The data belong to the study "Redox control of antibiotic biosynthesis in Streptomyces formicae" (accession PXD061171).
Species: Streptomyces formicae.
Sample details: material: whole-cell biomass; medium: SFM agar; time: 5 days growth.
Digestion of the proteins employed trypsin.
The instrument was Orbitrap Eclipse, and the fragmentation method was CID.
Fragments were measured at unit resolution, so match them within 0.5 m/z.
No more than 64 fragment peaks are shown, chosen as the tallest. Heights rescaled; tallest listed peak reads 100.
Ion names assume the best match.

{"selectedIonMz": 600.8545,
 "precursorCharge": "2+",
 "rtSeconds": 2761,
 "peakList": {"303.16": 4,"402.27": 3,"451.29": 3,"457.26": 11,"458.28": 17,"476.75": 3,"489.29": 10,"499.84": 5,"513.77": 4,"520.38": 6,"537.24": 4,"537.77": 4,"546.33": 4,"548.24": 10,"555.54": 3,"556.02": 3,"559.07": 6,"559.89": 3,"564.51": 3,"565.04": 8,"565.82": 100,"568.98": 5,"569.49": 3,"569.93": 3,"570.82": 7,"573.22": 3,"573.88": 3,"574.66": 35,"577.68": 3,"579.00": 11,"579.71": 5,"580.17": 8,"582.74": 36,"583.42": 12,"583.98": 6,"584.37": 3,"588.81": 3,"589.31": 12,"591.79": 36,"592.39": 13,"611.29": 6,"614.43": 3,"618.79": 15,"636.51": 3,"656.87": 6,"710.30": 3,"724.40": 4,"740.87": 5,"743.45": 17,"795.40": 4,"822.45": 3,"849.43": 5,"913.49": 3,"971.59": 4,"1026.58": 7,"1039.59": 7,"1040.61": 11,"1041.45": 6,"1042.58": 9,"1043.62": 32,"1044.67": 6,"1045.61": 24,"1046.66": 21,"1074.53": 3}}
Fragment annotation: y(4) = 458.28, y(6) +HE = 724.40, y(7) +A = 795.40, b(3) +(+304.21)-TAH = 614.43, b(4) +E = 743.45, b(6) +LG = 913.49, b(6)^2+ = 457.26, b(7) +I = 1026.58, prec-18^2+ = 591.79
Rank 1: (+304.21)-TAHELGIR, probability 90%
Modified residues: a TMTpro tag on the N-terminus; Bonds covered: 6 of 7; Observed mass: 1199.694 Da; Order taken from the database: L5-G6